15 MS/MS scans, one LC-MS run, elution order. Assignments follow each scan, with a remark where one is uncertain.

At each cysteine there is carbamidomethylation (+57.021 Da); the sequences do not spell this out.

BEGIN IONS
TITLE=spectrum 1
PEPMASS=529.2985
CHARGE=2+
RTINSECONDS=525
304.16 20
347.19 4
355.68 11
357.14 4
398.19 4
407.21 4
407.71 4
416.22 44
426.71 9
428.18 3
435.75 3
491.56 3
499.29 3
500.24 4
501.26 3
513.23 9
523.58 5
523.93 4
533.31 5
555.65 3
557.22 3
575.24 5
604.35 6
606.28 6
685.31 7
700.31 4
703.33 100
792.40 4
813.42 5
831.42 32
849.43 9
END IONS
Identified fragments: {"y3": 347.19, "y6": 606.28, "y7": 703.33, "y8": 831.42, "y8++": 416.22, "y7-H2O": 685.31, "y8-H2O": 813.42, "y8-H2O++": 407.21, "y8-NH3++": 407.71, "int. PGSD": 357.14, "int. PGSDA": 428.18}
Peptide: IIKPGSDAEK
Confidence in the match: 0.85
Modified residues: none; Molecular formula: C46H80N12O16; Calculated mass: 1056.5815 Da; Matched intensity: 65%; Organism: Myxococcus xanthus

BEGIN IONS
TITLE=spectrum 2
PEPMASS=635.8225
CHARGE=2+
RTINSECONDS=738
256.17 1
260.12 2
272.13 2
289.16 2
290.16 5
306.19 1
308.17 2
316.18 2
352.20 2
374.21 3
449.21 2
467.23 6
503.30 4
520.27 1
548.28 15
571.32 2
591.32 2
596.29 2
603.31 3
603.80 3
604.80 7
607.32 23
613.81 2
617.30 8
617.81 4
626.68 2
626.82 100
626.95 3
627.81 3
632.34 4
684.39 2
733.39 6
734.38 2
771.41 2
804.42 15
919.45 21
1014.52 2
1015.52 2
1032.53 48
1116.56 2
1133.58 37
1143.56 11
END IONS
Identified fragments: {"y2": 289.16, "y4": 503.30, "y5": 632.34, "y6": 733.39, "y7": 804.42, "y8": 919.45, "y9": 1032.53, "y10": 1133.58, "b3": 352.20, "b4": 467.23, "y9-H2O": 1014.52, "y10-NH3": 1116.56, "b4-H2O": 449.21, "parent-H2O++": 626.82, "y9-H2O isotope": 1015.52}
Peptide: HTLDATETINR
Confidence in the match: 0.99
Modified residues: none; Molecular formula: C52H87N17O20; Calculated mass: 1269.6313 Da; Matched intensity: 69%; Organism: Myxococcus xanthus

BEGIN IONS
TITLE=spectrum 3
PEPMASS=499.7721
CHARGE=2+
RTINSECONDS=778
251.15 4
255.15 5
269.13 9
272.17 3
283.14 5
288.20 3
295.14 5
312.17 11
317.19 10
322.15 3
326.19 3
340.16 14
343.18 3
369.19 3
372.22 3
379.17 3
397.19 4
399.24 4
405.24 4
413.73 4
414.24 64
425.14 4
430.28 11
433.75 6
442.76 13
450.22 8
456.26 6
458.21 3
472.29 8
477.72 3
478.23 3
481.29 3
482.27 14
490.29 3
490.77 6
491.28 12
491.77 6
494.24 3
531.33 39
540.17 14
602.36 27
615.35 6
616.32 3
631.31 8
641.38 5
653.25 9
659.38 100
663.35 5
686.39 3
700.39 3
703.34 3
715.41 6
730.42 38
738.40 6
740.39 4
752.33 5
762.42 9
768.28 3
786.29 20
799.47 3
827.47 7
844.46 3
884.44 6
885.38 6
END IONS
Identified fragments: {"y3": 317.19, "y4": 430.28, "y5": 531.33, "y6": 602.36, "y7": 659.38, "y8": 730.42, "y9": 827.47, "y9++": 414.24, "y10++": 442.76, "b4": 269.13, "b5": 340.16, "b6": 397.19, "y7-H2O": 641.38, "y9-H2O++": 405.24, "y10-H2O++": 433.75, "b5-H2O": 322.15, "b6-H2O": 379.17, "b7-H2O": 450.22, "a5": 312.17, "a6": 369.19, "parent-H2O++": 490.77, "int. GGPA": 283.14}
Peptide: GGGPAGATLAAR
Confidence in the match: 0.99
Modified residues: none; Molecular formula: C41H71N15O14; Calculated mass: 997.5305 Da; Matched intensity: 63%; Organism: Myxococcus xanthus

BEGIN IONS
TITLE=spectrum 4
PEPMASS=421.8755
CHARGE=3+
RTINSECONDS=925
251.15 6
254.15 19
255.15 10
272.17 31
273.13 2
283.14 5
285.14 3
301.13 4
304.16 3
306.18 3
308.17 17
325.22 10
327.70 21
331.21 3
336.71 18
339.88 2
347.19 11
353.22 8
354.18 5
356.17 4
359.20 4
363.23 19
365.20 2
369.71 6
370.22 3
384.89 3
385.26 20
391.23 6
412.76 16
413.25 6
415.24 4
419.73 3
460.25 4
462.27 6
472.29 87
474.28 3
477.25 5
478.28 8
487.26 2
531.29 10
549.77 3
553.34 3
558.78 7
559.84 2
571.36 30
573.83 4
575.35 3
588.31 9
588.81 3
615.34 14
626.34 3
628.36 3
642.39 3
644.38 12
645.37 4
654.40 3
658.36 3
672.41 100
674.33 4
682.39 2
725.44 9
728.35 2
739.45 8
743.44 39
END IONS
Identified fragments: {"y2": 272.17, "y3": 359.20, "y4": 487.26, "y5": 588.31, "y7++": 419.73, "y8++": 477.25, "y9++": 558.78, "y2-NH3": 255.15, "y6-H2O++": 354.18, "y9-H2O++": 549.77, "a2": 283.14}
Peptide: FYDLHTQSPR
Confidence in the match: 0.90
Modified residues: none; Molecular formula: C57H82N16O17; Calculated mass: 1262.6044 Da; Matched intensity: 12%; Organism: Myxococcus xanthus

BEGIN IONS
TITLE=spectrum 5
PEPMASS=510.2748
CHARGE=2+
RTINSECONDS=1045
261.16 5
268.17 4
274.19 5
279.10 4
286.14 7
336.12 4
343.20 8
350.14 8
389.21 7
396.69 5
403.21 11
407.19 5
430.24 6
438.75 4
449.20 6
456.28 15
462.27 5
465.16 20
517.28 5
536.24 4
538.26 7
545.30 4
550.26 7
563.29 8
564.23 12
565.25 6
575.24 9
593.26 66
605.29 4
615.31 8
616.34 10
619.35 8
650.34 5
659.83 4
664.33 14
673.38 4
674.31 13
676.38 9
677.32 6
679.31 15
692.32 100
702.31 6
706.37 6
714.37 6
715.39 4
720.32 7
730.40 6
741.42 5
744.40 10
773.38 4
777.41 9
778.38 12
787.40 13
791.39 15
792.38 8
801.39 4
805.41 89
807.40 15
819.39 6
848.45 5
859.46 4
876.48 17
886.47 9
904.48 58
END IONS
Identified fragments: {"y7": 807.40, "b4": 456.28, "b7": 805.41, "b7++": 403.21, "b8": 904.48, "b7-H2O": 787.40, "b8-H2O": 886.47, "a8": 876.48, "int. GEV": 286.14, "int. DYG": 336.12, "int. VKD": 343.20, "int. YGE": 350.14, "int. KDY": 407.19, "int. YGEV": 449.20, "int. DYGE": 465.16}
Peptide: LVKDYGEVP
Confidence in the match: 0.99
Modified residues: none; Molecular formula: C47H74N10O15; Calculated mass: 1018.5335 Da; Matched intensity: 37%; Organism: Myxococcus xanthus

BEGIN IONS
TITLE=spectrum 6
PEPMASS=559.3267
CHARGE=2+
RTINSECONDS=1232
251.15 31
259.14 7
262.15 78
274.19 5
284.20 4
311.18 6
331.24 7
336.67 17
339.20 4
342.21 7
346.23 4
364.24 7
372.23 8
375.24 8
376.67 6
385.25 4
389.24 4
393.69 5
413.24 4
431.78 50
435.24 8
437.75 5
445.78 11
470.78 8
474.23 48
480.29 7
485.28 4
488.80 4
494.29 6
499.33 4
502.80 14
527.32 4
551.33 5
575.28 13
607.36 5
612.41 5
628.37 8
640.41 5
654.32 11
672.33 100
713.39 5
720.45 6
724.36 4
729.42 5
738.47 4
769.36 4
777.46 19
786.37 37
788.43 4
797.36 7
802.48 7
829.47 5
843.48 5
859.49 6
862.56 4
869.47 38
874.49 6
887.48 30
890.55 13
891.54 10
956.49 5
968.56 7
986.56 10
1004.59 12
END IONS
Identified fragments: {"y4": 389.24, "b5": 499.33, "b6": 628.37, "b7": 729.42, "b9": 887.48, "b10": 986.56, "b9-H2O": 869.47, "b9-H2O++": 435.24, "b10-H2O": 968.56, "a9": 859.49}
Peptide: KVTVAETGTVL
Confidence in the match: 0.70

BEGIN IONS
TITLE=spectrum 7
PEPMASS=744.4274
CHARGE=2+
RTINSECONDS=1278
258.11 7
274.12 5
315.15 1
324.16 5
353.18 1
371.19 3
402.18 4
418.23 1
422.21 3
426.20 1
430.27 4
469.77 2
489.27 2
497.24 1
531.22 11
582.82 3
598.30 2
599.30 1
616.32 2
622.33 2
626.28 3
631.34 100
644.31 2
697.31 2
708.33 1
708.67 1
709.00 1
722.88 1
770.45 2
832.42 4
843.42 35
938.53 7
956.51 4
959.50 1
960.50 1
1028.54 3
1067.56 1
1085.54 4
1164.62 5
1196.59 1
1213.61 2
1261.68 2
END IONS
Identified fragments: {"y4": 430.27, "y8": 770.45, "y10": 938.53, "y10++": 469.77, "y12": 1164.62, "y12++": 582.82, "y13": 1261.68, "y13++": 631.34, "y13-H2O++": 622.33, "int. PPE": 324.16}
Peptide: LLPPEPAPTAAPVSK
Confidence in the match: 0.90
Modified residues: none; Molecular formula: C69H114N16O20; Calculated mass: 1486.8395 Da; Matched intensity: 53%; Organism: Myxococcus xanthus

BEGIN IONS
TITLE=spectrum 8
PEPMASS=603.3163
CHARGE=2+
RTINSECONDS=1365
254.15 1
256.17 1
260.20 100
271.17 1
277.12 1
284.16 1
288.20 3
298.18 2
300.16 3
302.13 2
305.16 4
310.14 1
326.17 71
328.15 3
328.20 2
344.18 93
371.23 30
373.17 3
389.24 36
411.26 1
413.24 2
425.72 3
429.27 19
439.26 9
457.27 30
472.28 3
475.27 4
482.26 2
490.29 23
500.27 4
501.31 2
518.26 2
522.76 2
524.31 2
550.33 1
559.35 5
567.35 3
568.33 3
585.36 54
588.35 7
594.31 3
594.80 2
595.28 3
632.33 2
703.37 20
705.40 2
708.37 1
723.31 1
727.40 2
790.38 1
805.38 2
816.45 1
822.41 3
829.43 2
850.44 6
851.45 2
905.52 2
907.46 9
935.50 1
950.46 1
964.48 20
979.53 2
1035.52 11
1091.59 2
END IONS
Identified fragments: {"y2": 288.20, "y4": 501.31, "y5": 588.35, "y6": 703.37, "y7": 850.44, "y7++": 425.72, "y8": 907.46, "y9": 964.48, "y10": 1035.52, "y10++": 518.26, "y2-NH3": 271.17, "parent-H2O++": 594.31, "parent-NH3++": 594.80}
Peptide: GLAGGFN(+0.98)SNVIR
Confidence in the match: 0.90
Modified residues: deamidation on N7; Molecular formula: C52H84N16O17; Calculated mass: 1204.6200 Da; Matched intensity: 14%; Organism: Myxococcus xanthus

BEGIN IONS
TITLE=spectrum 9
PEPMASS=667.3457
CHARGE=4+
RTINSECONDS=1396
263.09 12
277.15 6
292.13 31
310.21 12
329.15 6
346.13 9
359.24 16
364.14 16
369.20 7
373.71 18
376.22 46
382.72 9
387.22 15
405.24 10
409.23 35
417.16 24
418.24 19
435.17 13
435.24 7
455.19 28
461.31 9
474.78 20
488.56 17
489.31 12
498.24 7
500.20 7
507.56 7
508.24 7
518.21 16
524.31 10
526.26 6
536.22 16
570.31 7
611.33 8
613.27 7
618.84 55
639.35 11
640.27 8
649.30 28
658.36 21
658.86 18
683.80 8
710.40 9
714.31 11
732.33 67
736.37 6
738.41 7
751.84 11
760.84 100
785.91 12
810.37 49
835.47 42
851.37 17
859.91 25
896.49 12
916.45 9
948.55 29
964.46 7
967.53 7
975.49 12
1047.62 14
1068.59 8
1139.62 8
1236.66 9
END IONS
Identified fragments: {"y3": 369.20, "y4": 498.24, "y5": 613.27, "y6": 714.31, "y7": 851.37, "y8": 964.46, "y12++": 683.80, "y13++": 732.33, "y13+++": 488.56, "y14++": 760.84, "y14+++": 507.56, "y15++": 810.37, "y16++": 859.91, "y17++": 916.45, "b3": 310.21, "b9": 835.47, "b10": 948.55, "b11": 1047.62, "y14-H2O++": 751.84, "int. TDE": 346.13, "int. PGAQTA": 526.26}
Peptide: PVIPGAQTAIVVGPSGEEIHTDEHGR
Confidence in the match: 0.99
Modified residues: none; Molecular formula: C115H184N34O39; Calculated mass: 2665.3460 Da; Matched intensity: 41%; Organism: Myxococcus xanthus

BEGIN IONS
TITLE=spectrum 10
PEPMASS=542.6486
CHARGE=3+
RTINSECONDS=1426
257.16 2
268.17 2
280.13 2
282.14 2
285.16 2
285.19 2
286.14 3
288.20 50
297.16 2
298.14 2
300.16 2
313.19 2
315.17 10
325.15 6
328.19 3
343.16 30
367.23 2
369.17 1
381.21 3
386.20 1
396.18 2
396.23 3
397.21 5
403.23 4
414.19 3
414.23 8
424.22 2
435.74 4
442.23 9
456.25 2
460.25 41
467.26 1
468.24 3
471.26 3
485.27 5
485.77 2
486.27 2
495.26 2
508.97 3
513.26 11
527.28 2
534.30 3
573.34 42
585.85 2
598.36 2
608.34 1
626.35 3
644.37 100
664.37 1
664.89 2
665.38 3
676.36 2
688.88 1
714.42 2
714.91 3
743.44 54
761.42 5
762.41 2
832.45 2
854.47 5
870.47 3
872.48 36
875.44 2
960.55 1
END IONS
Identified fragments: {"y6": 664.37, "y7": 761.42, "y7++": 381.21, "y8": 832.45, "y9": 960.55, "y11++": 585.85, "y13++": 664.89, "y14++": 714.42, "y15+++": 508.97, "b5": 456.25, "y13++ isotope": 665.38}
Peptide: TPVGTPIKAPFN(+0.98)GVVK
Confidence in the match: 0.50

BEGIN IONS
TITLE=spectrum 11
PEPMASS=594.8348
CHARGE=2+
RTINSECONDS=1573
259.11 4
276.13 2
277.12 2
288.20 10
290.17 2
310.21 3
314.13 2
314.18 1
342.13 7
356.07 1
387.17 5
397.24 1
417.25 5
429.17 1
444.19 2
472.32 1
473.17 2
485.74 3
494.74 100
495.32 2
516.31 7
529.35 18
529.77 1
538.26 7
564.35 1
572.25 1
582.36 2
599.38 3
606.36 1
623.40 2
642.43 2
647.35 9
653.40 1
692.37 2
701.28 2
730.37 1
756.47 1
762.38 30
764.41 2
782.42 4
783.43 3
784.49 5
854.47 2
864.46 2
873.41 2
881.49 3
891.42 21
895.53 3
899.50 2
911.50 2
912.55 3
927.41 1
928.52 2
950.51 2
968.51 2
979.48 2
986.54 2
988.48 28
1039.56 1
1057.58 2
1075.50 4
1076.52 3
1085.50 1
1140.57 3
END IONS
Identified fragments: {"y3": 290.17, "y6": 599.38, "y8": 784.49, "y9": 912.55, "b2": 277.12, "b8": 899.50, "b9": 986.54, "b10": 1057.58, "y9-NH3": 895.53, "b2-H2O": 259.11, "b3-H2O": 387.17, "b4-H2O": 444.19, "b7-H2O": 782.42, "b8-H2O": 881.49, "b9-H2O": 968.51, "b10-H2O": 1039.56}
Peptide: EFQGKPLVSAL
Confidence in the match: 0.90
Modified residues: none; Molecular formula: C55H89N13O16; Calculated mass: 1187.6550 Da; Matched intensity: 12%; Organism: Myxococcus xanthus

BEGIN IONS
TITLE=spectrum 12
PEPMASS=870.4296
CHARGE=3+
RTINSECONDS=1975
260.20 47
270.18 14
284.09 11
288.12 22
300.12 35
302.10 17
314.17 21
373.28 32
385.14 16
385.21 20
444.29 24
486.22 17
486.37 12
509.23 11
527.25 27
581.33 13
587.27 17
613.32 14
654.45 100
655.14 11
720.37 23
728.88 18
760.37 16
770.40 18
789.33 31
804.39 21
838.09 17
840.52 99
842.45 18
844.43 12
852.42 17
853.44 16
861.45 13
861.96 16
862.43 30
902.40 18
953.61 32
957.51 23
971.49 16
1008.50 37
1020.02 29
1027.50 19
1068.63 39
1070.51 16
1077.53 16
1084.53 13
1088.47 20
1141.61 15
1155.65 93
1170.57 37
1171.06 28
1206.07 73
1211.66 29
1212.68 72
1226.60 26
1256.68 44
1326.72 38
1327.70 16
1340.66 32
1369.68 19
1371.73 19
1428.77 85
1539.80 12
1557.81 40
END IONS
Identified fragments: {"y4": 444.29, "y8": 844.43, "y10": 1170.57, "y17++": 971.49, "y18++": 1020.02, "y19++": 1077.53, "y22++": 1206.07, "y22+++": 804.39, "b3": 270.18, "b14++": 720.37, "y7-NH3": 770.40, "y7-H2O++": 385.21}
Peptide: VVAGEDPITHLGLDYYGDDLPLSK with a sodium ion in place of a proton (+21.982 Da); the site is not settled
Confidence in the match: 0.40

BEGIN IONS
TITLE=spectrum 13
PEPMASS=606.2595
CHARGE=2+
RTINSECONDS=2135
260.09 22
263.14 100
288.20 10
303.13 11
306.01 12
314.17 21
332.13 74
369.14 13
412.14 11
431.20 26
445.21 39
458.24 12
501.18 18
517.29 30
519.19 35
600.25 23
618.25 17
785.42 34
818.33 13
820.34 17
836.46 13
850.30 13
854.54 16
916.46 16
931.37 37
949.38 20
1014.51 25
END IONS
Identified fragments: {"y2": 263.14, "b3": 260.09, "b6": 519.19, "b7": 618.25, "b9": 820.34, "b10": 949.38, "y4-H2O": 445.21, "b6-H2O": 501.18, "b7-H2O": 600.25, "b10-H2O": 931.37, "int. AEL": 314.17, "int. MAE": 332.13, "int. VMAE": 431.20}
Peptide: GSDAGMVMAELM
Confidence in the match: 0.85
Modified residues: none; Molecular formula: C48H82N12O18S3; Calculated mass: 1210.5032 Da; Matched intensity: 66%; Organism: Myxococcus xanthus

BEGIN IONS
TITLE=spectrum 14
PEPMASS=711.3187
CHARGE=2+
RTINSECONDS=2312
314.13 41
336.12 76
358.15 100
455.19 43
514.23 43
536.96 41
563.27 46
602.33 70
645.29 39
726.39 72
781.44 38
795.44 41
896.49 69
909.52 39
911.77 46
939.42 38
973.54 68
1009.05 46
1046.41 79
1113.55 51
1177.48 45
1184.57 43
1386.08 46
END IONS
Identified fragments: {"y5": 602.33, "b3": 336.12, "b9": 1046.41}
Peptide: GDYFYSSPEMLL
Confidence in the match: 0.75

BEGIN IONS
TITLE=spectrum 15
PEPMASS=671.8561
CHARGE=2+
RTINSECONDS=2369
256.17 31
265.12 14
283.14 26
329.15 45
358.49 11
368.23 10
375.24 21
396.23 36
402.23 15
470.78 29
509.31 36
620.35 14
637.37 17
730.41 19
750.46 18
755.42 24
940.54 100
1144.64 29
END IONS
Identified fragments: {"y2": 329.15, "b4": 396.23, "b6": 637.37, "b7": 750.46, "b6-NH3": 620.35, "a4": 368.23, "int. QPG": 283.14, "int. PGQII": 509.31}
Peptide: IQPGQIIYTYF
Confidence in the match: 0.85
Modified residues: none; Molecular formula: C66H95N13O17; Calculated mass: 1341.6969 Da; Matched intensity: 41%; Organism: Myxococcus xanthus

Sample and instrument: Derived from Myxococcus xanthus DK 1622. Cells grown exponentially in 1% CTT broth; whole-cell SLS lysis, trypsin digest and DIA, or biotin labelling, streptavidin pull-down and on-bead digest with DDA; nanoLC C18, Orbitrap Exploris 480, HCD. The sample: strain: DK1622 background; material: cells. Digested with trypsin. Fragment spectra were generated by HCD and measured on Orbitrap Exploris 480.